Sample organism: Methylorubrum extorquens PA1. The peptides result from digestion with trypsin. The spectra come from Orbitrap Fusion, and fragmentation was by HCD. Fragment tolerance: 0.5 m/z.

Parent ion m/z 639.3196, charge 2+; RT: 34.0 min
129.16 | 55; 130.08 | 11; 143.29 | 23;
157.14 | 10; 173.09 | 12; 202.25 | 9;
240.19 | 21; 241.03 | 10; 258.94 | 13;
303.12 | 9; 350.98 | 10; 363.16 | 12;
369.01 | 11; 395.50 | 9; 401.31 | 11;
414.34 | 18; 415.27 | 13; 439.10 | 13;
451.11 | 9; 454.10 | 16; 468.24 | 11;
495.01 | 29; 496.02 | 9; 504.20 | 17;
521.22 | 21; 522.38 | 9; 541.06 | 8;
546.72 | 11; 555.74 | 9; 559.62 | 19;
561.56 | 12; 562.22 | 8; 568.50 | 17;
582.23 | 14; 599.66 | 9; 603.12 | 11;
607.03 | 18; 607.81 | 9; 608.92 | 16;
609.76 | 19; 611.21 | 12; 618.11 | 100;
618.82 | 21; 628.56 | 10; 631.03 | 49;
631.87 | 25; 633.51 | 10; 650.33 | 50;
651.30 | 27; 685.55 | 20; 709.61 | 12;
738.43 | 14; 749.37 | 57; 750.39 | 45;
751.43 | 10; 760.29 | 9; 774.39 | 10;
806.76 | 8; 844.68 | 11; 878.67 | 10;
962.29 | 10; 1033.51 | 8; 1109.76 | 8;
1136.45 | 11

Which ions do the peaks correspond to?
y3 +STR (363.16), y5 +SA (521.22), y6 +E (650.33), y7 +V (749.37), y10^2 +EEK (568.50), b3 +[+43.0058]-VEE (401.31), y1-H2O (157.14), b5-NH3 (611.21), y5-NH3 or y9^2 (504.20), y5+i (522.38), y6+i (651.30)

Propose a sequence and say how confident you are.
[+43.0058]-VEEKVESASTR
Conf.: 0.90
Alternatives: n/a

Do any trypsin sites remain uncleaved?
1 left uncut: after K4.

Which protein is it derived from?
Uncharacterized protein (KEC54_13295, A0AAX3WQT9), residues 78 to 88 (shared; other genes: 1).

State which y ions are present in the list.
y3, y5, y6, y7 and y10.

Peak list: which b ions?
b3.